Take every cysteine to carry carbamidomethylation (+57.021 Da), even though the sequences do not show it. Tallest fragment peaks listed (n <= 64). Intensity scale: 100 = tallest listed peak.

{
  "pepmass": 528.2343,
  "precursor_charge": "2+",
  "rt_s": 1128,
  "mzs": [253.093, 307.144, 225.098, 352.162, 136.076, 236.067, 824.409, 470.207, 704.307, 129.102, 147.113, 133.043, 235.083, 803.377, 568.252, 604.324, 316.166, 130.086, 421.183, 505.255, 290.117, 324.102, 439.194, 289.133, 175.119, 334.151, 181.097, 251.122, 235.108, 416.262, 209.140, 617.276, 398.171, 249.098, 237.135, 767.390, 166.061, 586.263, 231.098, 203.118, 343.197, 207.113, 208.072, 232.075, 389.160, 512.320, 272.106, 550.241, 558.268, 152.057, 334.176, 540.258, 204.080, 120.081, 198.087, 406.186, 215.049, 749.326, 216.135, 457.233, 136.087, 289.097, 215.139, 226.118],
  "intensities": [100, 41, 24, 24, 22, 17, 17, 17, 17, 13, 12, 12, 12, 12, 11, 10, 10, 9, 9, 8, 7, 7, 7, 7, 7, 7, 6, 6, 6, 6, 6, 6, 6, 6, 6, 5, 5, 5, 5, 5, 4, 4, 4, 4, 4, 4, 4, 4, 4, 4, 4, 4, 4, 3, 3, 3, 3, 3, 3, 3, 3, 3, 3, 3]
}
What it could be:
1. DHVSFYCK - 99%
Mods: only the fixed ones
Explained intensity: 72%
From protein: Deoxynucleoside triphosphate triphosphohydrolase SAMHD1 (SAMHD1, Q9Y3Z3)
Location: 516-523
Measured neutral mass: 1054.454 Da
Stretches of unproven order: D1-H2
Fragment assignments: 147.11 is y(1) | 307.14 is y(2) | 470.21 is y(3) | 617.28 is y(4) | 704.31 is y(5) | 803.38 is y(6) | 253.09 is b(2) | 352.16 is b(3) | 439.19 is b(4) | 586.26 is b(5) | 749.33 is b(6) | 129.10 is y(1)-H2O | 130.09 is y(1)-NH3 | 289.13 is y(2)-H2O | 290.12 is y(2)-NH3 | 235.08 is b(2)-H2O | 334.15 is b(3)-H2O | 421.18 is b(4)-H2O | 568.25 is b(5)-H2O | 225.10 is a(2) | 558.27 is a(5) | 207.11 is int SF-CO | 209.14 is int HV-CO | 235.11 is int SF | 237.14 is int HV | 316.17 is int VSF-H2O | 324.10 is int YC | 334.18 is int VSF | 398.17 is int SFY | 120.08 is F immonium | 133.04 is C(cam) immonium | 136.08 is Y immonium

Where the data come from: Material from Homo sapiens was analysed. Sample details: clinical group: histologically normal; time: adult; material: monocytes; extract: basic reversed-phase peptide fractionation; method: basic reversed-phase fractionation, LTQ Orbitrap Elite; fraction: 21. Frag. method: HCD.